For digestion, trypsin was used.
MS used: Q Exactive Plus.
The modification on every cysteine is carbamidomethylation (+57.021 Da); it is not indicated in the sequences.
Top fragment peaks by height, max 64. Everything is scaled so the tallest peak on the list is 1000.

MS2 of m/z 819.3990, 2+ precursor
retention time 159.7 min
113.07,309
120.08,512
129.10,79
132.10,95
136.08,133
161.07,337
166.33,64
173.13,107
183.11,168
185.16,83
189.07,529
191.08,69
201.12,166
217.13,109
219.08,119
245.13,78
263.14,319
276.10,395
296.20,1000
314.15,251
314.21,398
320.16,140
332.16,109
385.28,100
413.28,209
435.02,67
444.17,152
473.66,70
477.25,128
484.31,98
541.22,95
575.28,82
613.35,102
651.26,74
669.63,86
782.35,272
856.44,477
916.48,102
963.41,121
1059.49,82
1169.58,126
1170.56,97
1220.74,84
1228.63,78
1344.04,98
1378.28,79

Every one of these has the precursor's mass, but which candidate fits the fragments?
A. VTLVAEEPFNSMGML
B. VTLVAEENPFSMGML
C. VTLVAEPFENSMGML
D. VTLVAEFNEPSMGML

Candidate B: VTLVAEENPFSMGML.

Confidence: near certain
Annotation:
296.20: b3-H2O
189.07: int(MG)
120.08: imm F
856.44: b8
314.21: b3
276.10: int(SMG)
161.07: int(MG-CO)
263.14: y2
782.35: y7
314.15: int(PFS-H2O)
413.28: b4
183.11: b2-H2O
201.12: b2
444.17: int(AEEN)
320.16: y3
1169.58: b11-H2O
219.08: int(SM)
217.13: int(PF-CO)
332.16: int(PFS)
173.13: a2
613.35: b6
385.28: a4
484.31: b5
1170.56: b11-NH3
132.10: y1
245.13: int(PF)
191.08: int(SM-CO)